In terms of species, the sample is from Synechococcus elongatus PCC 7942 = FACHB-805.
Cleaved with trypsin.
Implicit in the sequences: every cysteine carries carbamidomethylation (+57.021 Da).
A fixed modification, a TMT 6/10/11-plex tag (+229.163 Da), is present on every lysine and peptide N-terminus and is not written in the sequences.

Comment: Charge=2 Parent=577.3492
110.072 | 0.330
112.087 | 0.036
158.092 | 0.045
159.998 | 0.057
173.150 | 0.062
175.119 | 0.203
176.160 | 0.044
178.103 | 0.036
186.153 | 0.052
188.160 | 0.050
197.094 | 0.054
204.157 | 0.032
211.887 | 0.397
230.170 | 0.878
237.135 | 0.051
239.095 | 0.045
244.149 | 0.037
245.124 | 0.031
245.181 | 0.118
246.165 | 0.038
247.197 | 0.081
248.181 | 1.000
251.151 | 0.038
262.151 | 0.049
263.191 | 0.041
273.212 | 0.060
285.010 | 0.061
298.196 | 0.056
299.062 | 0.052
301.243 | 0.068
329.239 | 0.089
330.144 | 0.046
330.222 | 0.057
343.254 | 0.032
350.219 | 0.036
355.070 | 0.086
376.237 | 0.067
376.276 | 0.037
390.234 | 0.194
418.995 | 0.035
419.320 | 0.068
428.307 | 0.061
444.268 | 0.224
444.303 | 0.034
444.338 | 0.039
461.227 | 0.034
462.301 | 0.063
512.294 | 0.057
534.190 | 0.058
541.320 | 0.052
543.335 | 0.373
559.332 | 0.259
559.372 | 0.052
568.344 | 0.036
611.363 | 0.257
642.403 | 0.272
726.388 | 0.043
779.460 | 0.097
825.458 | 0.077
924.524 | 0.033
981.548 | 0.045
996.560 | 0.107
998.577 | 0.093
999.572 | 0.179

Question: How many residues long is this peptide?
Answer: 8 residues.

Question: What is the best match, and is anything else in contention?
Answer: VVDVHISR
Match confidence: 0.99

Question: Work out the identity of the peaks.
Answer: Imm-H = 110.072 | Imm-R-NH3 = 112.087 | y1-NH3 = 158.092 | y1 = 175.119 | cleaved tag = 230.170 | y2-NH3 = 245.124 | y2 = 262.151 | a1 = 301.243 | b1 = 329.239 | internal VHI = 350.219 | b5^2 = 390.234 | b2 = 428.307 | y4 = 512.294 | b3 = 543.335 | p-H2O^2 = 568.344 | y5 = 611.363 | b4 = 642.403 | y6 = 726.388 | b5 = 779.460 | y7 = 825.458

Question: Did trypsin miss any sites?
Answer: Missed sites: 0.

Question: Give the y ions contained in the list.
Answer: y1, y2, y4, y5, y6 and y7.

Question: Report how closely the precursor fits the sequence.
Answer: Compared with the calculated m/z (577.3482), the error amounts to +1.8 ppm.